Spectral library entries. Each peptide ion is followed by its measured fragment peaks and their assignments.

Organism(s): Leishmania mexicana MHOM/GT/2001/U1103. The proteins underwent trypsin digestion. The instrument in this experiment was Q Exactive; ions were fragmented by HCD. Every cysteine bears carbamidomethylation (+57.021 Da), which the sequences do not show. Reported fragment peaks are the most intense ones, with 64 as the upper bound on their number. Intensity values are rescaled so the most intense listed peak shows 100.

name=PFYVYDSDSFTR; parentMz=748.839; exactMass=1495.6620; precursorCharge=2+
181.0976  3;
183.1494  3;
191.1197  2;
199.1076  3;
217.0996  4;
217.1333  100 a(2);
217.1544  3;
219.1128  4;
219.1493  3;
231.1123  3;
232.1411  3;
233.1650  12;
235.1070  2 int. SF;
235.1445  18 int. YV-CO;
244.1656  10;
245.1284  100 b(2);
251.1498  5;
259.1404  5 y(2)-NH3;
263.1386  5 int. YV;
280.1107  6;
283.1441  10 int. FY-CO;
299.1396  19;
300.1381  4;
301.0892  2;
308.1070  3;
311.1391  14 int. FY;
327.1353  3;
389.1770  2;
396.1549  3;
408.1910  36 b(3);
423.2326  3 y(3);
479.2687  3 a(4);
481.1527  2 int. YDSD;
487.1658  3;
488.1715  4;
502.1495  5;
507.2559  3 b(4);
510.2666  60 y(4);
572.2660  3;
636.3040  4;
678.3795  3;
689.3391  3;
712.3256  52 y(6);
721.3864  3;
734.3914  10;
735.3952  11;
787.3780  3;
810.3370  4;
827.3524  26 y(7);
862.4521  9;
863.4642  11;
990.4153  56 y(8);
1009.5151  8;
1010.5297  18;
1012.4553  4;
1089.4849  34 y(9);
1169.5564  4;
1170.5543  20;
1171.5736  16;
1180.6411  4;
1252.5455  32 y(10);
1253.5531  36 y(10) isotope;
1399.6204  13 y(11);
1400.6080  15
Conf.: 99%